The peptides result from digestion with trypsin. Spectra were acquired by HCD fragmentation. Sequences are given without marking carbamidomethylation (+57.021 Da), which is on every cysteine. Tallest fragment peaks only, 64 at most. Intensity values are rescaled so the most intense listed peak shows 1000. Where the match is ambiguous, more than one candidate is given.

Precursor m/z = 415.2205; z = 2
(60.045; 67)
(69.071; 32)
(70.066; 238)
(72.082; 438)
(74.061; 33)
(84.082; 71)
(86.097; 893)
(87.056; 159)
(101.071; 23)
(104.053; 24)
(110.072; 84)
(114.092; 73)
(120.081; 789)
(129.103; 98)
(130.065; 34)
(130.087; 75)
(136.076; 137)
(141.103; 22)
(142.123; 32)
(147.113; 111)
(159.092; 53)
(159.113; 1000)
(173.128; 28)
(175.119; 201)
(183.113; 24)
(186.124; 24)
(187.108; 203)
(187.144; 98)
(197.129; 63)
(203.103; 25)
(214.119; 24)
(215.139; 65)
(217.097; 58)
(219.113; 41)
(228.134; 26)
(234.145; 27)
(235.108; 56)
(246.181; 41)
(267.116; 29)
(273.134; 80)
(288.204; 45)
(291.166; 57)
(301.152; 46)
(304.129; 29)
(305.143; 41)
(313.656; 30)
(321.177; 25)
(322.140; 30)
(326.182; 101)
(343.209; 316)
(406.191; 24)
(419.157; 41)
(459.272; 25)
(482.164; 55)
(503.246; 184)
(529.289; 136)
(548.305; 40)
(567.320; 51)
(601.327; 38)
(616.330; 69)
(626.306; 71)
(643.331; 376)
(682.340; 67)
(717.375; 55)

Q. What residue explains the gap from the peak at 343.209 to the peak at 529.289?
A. A gap of 186.080 fits tryptophan (W), residue mass 186.079.

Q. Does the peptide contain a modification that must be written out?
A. No, none to report.

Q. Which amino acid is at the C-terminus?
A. Arginine (R).

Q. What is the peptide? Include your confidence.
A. SVNWPAR, probability 98%

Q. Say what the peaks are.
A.
  159.113 a2
  72.082 immonium V
  643.331 y5
  343.209 y3
  70.066 immonium P
  187.108 b2
  175.119 y1
  87.056 immonium N
  529.289 y4
  326.182 y3-17
  626.306 y5-17
  60.045 a1
  159.092 immonium W
  301.152 b3
  313.656 y5-17^2+
  214.119 internal-VN
  186.124 internal-VN-28